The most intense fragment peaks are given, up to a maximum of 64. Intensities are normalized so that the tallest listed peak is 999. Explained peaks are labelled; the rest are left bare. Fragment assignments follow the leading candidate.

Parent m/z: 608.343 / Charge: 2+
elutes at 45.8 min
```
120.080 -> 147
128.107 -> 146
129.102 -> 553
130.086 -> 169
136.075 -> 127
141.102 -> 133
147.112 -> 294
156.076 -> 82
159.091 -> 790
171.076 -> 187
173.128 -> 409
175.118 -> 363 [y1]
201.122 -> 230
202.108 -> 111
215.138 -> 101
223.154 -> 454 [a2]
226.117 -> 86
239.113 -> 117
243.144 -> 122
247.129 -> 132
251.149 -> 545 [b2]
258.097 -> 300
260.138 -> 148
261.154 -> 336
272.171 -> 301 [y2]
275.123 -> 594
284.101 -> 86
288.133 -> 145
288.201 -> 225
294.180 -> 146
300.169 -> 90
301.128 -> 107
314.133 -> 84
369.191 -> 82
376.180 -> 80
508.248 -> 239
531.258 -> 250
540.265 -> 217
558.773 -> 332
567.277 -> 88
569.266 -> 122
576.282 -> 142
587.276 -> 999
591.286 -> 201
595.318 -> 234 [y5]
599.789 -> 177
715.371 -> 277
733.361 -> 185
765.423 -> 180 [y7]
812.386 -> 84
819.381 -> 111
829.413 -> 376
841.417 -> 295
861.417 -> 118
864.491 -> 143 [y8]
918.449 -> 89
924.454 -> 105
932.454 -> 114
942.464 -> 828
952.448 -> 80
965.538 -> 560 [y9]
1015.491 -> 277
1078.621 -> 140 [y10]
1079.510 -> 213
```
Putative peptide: HLTVGLPPEPR
Reliability: high
Next best: none
Mods: none; Calculated mass: 1214.6772 Da; Explained intensity: 19%; Cleavages seen: 7 of 10; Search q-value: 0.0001; Stretches of unproven order: G5-L6, P7-E9

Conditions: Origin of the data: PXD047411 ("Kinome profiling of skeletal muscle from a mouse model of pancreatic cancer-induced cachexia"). The sample under study is from Mus musculus. Conditions of this sample: strain: C57BL/6J; material: quadriceps muscle; extract: multiplexed kinase inhibitor bead enrichment. Cleaved with trypsin. Instrument = Q Exactive HF; fragmentation = HCD.